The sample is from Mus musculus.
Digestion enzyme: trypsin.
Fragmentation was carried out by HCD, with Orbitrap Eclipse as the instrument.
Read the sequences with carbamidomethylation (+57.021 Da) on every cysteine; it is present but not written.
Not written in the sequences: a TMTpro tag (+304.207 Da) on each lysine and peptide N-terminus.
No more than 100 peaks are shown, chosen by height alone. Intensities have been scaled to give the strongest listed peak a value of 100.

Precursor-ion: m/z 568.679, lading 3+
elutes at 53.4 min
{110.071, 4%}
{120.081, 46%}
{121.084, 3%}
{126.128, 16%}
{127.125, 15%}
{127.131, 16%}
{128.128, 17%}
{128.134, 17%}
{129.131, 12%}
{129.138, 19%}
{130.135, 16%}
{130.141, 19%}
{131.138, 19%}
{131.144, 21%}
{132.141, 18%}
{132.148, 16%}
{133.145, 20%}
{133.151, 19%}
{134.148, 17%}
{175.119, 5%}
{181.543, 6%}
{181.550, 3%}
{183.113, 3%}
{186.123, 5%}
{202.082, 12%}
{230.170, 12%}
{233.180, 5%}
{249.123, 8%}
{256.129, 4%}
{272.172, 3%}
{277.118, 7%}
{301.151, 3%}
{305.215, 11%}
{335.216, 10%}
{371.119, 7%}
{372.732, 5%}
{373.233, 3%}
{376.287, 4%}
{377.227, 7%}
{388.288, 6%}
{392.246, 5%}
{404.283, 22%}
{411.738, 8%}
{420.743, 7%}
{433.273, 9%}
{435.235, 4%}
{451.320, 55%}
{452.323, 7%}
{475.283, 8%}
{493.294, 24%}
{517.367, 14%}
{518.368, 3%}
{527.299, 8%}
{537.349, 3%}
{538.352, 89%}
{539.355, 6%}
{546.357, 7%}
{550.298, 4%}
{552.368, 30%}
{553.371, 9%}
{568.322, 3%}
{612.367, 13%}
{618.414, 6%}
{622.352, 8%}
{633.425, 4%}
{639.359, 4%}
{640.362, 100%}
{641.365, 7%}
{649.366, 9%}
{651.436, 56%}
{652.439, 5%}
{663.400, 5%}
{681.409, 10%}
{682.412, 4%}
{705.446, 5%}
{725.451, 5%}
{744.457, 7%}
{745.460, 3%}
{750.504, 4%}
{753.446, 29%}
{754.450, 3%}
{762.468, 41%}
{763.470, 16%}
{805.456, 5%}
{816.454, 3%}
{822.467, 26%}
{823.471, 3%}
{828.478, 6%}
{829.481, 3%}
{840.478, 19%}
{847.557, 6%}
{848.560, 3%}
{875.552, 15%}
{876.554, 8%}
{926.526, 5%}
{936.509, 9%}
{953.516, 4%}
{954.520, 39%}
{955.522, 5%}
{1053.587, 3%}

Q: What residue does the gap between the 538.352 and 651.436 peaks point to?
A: Delta = 113.084; match: leucine or isoleucine (L/I) (residue mass 113.084).

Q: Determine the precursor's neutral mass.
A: It is 1703.015 Da, since (m/z − 1.00728) × 3 gives that value.

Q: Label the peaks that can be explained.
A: {"451.320": "y1 +K", "538.352": "y2 +S", "651.436": "y3 +L", "750.504": "y4 +V", "392.246": "b1 +S", "493.294": "b2 +T", "640.362": "b3 +F", "753.446": "b4 +I", "840.478": "b5 +S", "954.520": "b6 +N", "1053.587": "b7 +V", "633.425": "y3-H2O", "475.283": "b2-H2O", "622.352": "b3-H2O", "822.467": "b5-H2O", "936.509": "b6-H2O", "612.367": "a3", "725.451": "a4", "926.526": "a6", "202.082": "SN internal", "249.123": "TF internal", "301.151": "SNV internal", "120.081": "immonium F", "305.215": "intact tag", "126.128": "reporter", "127.125": "reporter", "127.131": "reporter", "128.128": "reporter", "128.134": "reporter", "129.131": "reporter", "129.138": "reporter", "130.135": "reporter", "130.141": "reporter", "131.138": "reporter", "131.144": "reporter", "132.141": "reporter", "132.148": "reporter", "133.145": "reporter", "133.151": "reporter", "134.148": "reporter", "121.084": "immonium F M+1", "452.323": "y1 M+1", "539.355": "y2 M+1", "641.365": "b3 M+1", "652.439": "y3 M+1", "754.450": "b4 M+1", "823.471": "b5-H2O M+1", "955.522": "b6 M+1"}

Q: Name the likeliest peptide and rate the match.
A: STFISNVLSK (0.99)

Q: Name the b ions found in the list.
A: b1, b2, b3, b4, b5, b6 and b7.

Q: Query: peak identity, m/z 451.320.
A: Identity of m/z 451.320: y1 - the last residue (K), charge 1+.

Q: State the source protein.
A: Protein ELYS (Ahctf1, Q8CJF7), residues 1052 to 1061.

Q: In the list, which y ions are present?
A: y1, y2, y3 and y4.